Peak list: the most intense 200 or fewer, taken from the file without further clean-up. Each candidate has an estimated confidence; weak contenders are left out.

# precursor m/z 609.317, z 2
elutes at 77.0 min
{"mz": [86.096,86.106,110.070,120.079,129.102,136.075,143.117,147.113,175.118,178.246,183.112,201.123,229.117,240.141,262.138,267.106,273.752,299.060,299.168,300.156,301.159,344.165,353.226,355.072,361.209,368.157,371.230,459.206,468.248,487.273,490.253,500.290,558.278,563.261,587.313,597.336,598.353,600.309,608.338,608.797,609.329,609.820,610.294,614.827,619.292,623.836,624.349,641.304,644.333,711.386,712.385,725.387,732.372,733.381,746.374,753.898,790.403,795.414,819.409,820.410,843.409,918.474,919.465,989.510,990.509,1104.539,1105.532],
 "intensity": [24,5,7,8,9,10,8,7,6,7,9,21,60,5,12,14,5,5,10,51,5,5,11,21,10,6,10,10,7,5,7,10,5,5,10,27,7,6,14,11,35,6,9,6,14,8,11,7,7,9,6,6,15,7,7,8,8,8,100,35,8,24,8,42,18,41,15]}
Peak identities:
m/z 86.096: immonium L/I
m/z 129.102: y1-H2O
m/z 147.113: y1
m/z 201.123: a2
m/z 229.117: b2
m/z 262.138: y2
m/z 300.156: b3
m/z 301.159: b3+i
m/z 361.209: y3
m/z 371.230: internal-AVSL
m/z 459.206: internal-SLEE
m/z 468.248: b5-H2O
m/z 490.253: y4
m/z 600.309: prec-H2O²⁺
m/z 619.292: y5
m/z 732.372: y6
m/z 733.381: y6+i
m/z 819.409: y7
m/z 820.410: y7+i
m/z 918.474: y8
m/z 989.510: y9
m/z 990.509: y9+i
m/z 1104.539: y10
Ranking:
1. IDAVSLEEVDK 0.99
Modified residues: none
Molecular formula: C52H88N12O21
Calculated monoisotopic mass: 1216.6187 Da
Intensity explained: 57%
Residues whose order the peaks leave open: none

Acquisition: Sample conditions: organism: Saccharomyces cerevisiae. The proteins had been digested by trypsin. How were the ions fragmented? By HCD.